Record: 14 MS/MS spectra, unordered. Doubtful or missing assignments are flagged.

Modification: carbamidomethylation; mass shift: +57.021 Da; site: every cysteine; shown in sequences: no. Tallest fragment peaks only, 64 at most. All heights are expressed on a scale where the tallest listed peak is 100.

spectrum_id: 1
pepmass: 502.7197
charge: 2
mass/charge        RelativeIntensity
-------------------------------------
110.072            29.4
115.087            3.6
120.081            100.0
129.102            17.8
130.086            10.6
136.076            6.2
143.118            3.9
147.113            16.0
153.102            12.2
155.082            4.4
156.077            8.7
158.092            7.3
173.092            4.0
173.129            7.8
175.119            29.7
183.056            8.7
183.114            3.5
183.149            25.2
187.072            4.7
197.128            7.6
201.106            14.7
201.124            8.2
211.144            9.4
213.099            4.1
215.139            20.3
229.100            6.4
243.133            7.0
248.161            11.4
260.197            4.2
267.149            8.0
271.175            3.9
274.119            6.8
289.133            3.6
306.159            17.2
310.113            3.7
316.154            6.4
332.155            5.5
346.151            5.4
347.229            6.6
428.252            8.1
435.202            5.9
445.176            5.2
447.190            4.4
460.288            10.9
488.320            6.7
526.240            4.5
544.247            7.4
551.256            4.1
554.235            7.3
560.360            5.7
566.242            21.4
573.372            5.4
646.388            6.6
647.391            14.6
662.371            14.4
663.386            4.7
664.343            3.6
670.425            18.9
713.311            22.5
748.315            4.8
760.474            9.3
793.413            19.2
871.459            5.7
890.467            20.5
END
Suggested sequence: GSFFMEMR
Assignment confidence: very strong, 99%
Peaks accounted for:
120.081  Imm-F
175.119  y_1
713.311  y_5
566.242  y_4
306.159  y_2
158.092  y_1-17
274.119  b_3-18
435.202  y_3
289.133  y_2-17

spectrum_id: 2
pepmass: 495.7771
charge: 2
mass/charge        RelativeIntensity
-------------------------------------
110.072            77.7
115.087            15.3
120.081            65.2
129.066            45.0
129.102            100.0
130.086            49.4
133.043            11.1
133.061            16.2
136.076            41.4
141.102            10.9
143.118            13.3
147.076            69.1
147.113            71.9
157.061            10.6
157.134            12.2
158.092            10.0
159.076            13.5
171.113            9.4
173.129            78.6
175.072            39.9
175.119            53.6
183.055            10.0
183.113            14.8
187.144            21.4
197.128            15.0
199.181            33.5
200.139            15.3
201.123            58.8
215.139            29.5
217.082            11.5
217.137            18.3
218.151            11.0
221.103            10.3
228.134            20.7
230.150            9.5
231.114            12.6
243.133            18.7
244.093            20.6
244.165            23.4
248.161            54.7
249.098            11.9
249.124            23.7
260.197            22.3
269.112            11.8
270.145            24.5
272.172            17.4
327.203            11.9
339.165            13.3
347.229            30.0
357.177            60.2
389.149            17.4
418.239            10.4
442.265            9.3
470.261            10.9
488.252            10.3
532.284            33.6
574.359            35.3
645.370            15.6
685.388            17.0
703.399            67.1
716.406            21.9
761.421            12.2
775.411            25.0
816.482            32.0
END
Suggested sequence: SSLENLVTK
Assignment confidence: strong, 95%
Peaks accounted for:
129.102  y_1-18
147.113  y_1
147.076  a_2
703.399  y_6
357.177  internal-LEN
248.161  y_2
130.086  y_1-17
175.072  b_2
574.359  y_5
816.482  y_7
347.229  y_3
270.145  b_3-18
685.388  y_6-18
339.165  internal-LEN-18
327.203  internal-NLV
470.261  internal-LENL
157.061  b_2-18
230.150  y_2-18

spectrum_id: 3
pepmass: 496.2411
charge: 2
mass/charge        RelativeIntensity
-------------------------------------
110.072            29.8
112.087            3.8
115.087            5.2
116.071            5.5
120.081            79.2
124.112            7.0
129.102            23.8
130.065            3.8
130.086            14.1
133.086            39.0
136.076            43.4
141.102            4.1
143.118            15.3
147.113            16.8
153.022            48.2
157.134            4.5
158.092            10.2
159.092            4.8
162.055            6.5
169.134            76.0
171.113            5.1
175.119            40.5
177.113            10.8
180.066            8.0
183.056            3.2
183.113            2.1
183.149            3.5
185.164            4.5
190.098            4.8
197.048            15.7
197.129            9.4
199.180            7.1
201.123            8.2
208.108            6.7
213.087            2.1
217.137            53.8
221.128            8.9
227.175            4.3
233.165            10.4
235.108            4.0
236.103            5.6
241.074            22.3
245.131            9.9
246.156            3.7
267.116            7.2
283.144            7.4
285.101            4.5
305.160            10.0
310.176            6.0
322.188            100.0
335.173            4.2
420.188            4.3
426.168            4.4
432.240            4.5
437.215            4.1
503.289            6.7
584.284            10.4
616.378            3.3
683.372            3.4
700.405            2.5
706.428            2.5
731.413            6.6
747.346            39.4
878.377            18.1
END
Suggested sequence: IMYFDFR
Assignment confidence: strong, 95%
Peaks accounted for:
322.188  y_2
120.081  Imm-F
217.137  a_2
136.076  Imm-Y
175.119  y_1
747.346  y_5
584.284  y_4
158.092  y_1-17
305.160  y_2-17
245.131  b_2
426.168  internal-YFD
420.188  y_3-17
437.215  y_3
112.087  Imm-R-17

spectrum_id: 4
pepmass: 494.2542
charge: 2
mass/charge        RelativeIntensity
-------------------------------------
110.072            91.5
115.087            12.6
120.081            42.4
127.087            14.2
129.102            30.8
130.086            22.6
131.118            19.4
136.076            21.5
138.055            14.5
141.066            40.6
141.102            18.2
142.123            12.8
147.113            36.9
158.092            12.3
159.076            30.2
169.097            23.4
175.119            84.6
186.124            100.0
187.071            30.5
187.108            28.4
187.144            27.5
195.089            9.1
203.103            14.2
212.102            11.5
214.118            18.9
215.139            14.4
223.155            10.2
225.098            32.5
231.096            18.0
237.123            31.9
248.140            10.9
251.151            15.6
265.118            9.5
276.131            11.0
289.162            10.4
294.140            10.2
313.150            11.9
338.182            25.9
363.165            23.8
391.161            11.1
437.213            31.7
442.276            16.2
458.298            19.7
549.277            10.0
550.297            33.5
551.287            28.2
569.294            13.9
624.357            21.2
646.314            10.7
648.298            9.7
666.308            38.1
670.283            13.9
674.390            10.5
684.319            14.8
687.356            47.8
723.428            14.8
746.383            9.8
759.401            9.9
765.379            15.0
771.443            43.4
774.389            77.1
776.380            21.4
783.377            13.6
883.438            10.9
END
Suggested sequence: NVSHIFDR
Assignment confidence: moderate, 75%
Peaks accounted for:
186.124  a_2
110.072  Imm-H
175.119  y_1
774.389  y_6
687.356  y_5
120.081  Imm-F
550.297  y_4
437.213  y_3
551.287  b_5
338.182  internal-SHI
214.118  b_2
158.092  y_1-17

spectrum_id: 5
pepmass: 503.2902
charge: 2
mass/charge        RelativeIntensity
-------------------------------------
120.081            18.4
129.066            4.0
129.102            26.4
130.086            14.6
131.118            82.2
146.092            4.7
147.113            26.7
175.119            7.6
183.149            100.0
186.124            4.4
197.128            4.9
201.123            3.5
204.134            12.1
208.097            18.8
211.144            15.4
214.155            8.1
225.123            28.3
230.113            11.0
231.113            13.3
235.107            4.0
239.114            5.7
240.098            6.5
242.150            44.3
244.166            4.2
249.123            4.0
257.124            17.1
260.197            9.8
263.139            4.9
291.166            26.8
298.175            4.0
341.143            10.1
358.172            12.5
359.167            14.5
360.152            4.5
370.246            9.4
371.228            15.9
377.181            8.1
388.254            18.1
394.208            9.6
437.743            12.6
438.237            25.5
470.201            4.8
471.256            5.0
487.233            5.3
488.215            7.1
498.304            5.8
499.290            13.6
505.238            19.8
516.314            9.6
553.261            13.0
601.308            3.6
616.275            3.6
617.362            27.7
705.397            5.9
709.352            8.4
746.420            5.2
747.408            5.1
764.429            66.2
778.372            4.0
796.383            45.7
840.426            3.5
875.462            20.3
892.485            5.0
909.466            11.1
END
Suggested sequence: LQFTQQLK
Assignment confidence: very strong, 99%
Peaks accounted for:
764.429  y_6
242.150  b_2
225.123  b_2-17
617.362  y_5
147.113  y_1
129.102  y_1-18
438.237  y_7-17^2
875.462  y_7-17
505.238  internal-QFTQ
120.081  Imm-F
388.254  y_3
371.228  y_3-17
130.086  y_1-17
499.290  y_4-17
437.743  y_7-18^2
358.172  internal-TQQ
260.197  y_2
516.314  y_4
370.246  y_3-18
377.181  internal-QFT
214.155  a_2
498.304  y_4-18
746.420  y_6-18
747.408  y_6-17
471.256  internal-TQQL
892.485  y_7

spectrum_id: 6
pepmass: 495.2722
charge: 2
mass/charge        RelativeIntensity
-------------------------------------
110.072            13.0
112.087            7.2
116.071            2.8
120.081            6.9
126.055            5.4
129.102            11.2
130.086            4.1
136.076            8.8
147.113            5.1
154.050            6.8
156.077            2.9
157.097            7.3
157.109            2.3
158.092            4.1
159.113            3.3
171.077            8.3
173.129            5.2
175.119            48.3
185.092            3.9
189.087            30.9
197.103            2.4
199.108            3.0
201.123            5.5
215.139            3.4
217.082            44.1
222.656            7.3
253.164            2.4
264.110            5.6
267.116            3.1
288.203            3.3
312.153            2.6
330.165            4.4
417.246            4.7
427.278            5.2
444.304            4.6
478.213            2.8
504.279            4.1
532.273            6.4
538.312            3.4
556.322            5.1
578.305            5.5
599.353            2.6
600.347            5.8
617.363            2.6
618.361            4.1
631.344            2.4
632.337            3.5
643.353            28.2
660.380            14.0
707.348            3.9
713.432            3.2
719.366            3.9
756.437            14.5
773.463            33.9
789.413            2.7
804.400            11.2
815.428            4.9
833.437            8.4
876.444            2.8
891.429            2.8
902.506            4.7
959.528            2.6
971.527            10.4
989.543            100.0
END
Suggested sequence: SEISELRR
Assignment confidence: moderate, 80%
Peaks accounted for:
989.543  precursor
175.119  y_1
217.082  b_2
773.463  y_6
189.087  a_2
643.353  y_5-17
756.437  y_6-17
660.380  y_5
112.087  Imm-R-17
201.123  internal-IS
427.278  y_3-17
173.129  internal-IS-28
556.322  y_4-17
815.428  b_7
902.506  y_7
444.304  y_3
330.165  b_3
158.092  y_1-17
312.153  b_3-18
157.109  y_1-18

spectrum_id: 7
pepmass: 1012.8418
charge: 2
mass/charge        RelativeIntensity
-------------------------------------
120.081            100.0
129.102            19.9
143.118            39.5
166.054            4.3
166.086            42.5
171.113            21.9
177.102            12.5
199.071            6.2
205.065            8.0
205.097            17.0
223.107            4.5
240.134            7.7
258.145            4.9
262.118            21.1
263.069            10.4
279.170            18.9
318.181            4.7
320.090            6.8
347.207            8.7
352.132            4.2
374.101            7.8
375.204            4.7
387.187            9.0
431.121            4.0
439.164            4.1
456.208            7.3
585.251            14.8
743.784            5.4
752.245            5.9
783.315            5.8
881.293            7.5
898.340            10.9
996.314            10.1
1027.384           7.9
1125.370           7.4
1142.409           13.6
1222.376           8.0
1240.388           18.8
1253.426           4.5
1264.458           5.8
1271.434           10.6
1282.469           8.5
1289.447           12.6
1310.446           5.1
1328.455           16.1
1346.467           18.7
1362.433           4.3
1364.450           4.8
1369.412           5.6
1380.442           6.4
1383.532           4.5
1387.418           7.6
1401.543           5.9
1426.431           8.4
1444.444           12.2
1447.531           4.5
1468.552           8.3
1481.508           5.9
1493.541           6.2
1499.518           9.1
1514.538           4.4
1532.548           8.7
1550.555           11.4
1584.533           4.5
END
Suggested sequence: no confident match

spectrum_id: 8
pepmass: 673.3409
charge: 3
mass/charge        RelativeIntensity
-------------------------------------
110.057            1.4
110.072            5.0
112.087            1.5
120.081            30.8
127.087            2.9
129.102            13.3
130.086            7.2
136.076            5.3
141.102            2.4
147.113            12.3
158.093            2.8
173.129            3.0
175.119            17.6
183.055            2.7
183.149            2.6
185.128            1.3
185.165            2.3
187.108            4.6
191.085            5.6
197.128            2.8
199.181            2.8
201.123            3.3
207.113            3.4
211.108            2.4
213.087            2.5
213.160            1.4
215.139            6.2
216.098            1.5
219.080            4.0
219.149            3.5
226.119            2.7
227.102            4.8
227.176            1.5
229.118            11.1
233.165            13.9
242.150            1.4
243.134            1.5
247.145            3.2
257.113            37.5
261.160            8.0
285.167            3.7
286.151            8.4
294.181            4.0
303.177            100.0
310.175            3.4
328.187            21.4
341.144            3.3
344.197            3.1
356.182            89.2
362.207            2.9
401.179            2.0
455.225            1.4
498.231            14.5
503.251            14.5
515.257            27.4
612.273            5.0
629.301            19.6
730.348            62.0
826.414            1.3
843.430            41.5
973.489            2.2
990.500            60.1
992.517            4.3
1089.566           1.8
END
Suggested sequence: unassigned

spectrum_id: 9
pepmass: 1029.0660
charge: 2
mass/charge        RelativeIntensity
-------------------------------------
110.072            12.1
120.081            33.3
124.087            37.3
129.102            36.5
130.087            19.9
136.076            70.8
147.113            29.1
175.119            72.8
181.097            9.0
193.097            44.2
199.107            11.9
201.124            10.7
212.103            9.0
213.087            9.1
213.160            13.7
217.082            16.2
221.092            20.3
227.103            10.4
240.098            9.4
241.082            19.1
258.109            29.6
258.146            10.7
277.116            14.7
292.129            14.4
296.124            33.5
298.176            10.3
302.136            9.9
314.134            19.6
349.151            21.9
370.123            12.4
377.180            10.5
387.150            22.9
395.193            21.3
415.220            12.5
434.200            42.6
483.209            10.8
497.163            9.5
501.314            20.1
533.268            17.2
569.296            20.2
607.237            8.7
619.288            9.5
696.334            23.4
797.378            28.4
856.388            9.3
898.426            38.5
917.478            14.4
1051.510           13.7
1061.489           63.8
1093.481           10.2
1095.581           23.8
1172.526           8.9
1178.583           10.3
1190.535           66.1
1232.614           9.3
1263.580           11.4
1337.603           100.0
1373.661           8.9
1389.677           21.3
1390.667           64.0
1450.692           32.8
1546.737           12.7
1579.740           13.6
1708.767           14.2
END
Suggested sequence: unidentified

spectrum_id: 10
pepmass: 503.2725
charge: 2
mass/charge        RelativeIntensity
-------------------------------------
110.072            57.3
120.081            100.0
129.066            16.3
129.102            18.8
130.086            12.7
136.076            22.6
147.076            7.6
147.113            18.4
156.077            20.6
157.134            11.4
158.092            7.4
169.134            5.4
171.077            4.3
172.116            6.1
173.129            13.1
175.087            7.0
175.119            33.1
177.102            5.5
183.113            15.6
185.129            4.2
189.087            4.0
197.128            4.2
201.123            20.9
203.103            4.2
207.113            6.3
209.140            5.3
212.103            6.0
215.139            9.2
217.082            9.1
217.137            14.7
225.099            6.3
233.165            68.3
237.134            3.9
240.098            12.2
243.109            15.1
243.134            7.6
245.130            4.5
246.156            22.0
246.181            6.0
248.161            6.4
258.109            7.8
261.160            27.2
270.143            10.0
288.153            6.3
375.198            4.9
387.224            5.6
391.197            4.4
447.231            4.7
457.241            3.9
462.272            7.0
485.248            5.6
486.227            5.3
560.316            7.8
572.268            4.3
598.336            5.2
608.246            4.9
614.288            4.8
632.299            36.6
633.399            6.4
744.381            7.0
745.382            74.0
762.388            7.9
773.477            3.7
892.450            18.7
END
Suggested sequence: LFLEQEAR
Assignment confidence: strong, 95%
Peaks accounted for:
120.081  Imm-F
745.382  y_6
233.165  a_2
632.299  y_5
175.119  y_1
261.160  b_2
246.156  y_2
892.450  y_7
240.098  internal-EQ-18
215.139  internal-LE-28
258.109  internal-EQ
243.134  internal-LE
158.092  y_1-17
485.248  y_4-18
486.227  y_4-17
375.198  y_3
614.288  y_5-18

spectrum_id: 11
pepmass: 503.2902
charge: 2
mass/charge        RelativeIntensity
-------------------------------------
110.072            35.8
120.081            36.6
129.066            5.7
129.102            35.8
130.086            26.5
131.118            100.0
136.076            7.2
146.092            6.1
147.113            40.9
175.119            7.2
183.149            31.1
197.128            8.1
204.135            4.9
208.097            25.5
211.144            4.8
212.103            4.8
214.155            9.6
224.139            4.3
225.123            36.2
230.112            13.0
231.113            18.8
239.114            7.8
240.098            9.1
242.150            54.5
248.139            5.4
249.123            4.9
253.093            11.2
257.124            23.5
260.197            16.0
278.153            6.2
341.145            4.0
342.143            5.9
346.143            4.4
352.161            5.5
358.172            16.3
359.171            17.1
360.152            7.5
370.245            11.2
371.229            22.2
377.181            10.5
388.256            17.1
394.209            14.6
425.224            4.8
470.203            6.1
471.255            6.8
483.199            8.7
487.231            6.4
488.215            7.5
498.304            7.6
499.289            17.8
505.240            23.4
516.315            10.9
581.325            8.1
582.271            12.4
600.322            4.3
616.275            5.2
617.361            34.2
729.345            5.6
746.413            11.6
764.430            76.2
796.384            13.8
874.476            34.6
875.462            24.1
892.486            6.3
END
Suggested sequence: LQFTQQLK
Assignment confidence: very strong, 99%
Peaks accounted for:
764.430  y_6
242.150  b_2
147.113  y_1
120.081  Imm-F
225.123  b_2-17
129.102  y_1-18
874.476  y_7-18
617.361  y_5
130.086  y_1-17
875.462  y_7-17
257.124  internal-QQ
505.240  internal-QFTQ
371.229  y_3-17
231.113  internal-FT-18
499.289  y_4-17
388.256  y_3
359.171  internal-QFT-18
358.172  internal-TQQ
260.197  y_2
230.112  internal-TQ
746.413  y_6-18
370.245  y_3-18
516.315  y_4
377.181  internal-QFT
214.155  a_2
498.304  y_4-18
471.255  internal-TQQL
892.486  y_7
249.123  internal-FT
212.103  internal-TQ-18
224.139  b_2-18

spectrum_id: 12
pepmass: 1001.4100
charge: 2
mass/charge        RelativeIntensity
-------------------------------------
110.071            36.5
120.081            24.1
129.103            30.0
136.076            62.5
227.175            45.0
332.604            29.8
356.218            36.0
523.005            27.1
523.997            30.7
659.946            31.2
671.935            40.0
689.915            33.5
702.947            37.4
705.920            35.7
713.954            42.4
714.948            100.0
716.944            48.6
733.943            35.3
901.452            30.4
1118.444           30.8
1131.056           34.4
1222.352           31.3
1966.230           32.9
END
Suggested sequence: unassigned

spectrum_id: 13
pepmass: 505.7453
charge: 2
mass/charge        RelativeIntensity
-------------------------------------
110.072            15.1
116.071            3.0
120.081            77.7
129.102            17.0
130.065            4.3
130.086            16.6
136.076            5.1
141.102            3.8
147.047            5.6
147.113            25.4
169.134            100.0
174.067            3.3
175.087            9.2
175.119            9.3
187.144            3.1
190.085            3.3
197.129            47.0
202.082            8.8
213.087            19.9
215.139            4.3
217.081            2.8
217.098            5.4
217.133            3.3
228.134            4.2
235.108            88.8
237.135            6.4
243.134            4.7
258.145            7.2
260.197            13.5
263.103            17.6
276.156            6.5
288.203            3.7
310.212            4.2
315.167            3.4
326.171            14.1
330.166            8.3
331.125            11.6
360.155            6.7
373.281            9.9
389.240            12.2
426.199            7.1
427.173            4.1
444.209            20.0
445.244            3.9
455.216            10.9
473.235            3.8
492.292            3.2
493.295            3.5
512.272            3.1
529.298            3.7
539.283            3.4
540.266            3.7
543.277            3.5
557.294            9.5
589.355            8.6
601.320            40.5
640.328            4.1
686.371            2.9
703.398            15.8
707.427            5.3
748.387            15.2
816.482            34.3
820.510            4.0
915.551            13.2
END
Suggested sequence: DFFPDLEK
Assignment confidence: moderate, 80%
Peaks accounted for:
235.108  a_2
120.081  Imm-F
601.320  y_5
147.113  y_1
263.103  b_2
129.102  y_1-18
130.086  y_1-17
748.387  y_6
326.171  internal-PDL
389.240  y_3
455.216  internal-PDLE
258.145  y_2-18
360.155  internal-FPD
276.156  y_2

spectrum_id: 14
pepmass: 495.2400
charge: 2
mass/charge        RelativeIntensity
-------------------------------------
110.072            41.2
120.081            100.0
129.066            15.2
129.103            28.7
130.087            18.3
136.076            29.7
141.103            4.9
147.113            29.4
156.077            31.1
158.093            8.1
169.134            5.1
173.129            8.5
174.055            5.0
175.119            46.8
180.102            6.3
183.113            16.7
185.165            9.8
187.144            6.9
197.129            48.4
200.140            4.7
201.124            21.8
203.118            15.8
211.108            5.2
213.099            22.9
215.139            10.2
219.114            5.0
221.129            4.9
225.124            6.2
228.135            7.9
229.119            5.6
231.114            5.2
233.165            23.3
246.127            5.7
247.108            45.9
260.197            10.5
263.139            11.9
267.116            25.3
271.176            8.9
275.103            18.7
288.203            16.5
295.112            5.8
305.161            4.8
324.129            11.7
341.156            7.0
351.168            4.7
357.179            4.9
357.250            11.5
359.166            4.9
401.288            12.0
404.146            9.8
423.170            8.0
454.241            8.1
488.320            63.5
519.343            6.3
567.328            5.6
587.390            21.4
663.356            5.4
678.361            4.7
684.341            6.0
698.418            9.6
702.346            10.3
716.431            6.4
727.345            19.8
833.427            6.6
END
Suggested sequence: unidentified

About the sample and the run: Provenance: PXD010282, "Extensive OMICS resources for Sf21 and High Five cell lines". Organisms in this study: Spodoptera frugiperda and Trichoplusia ni. Protein cleavage by trypsin. Fragment m/z values are singly charged equivalents where a charge could be assigned, and as recorded otherwise.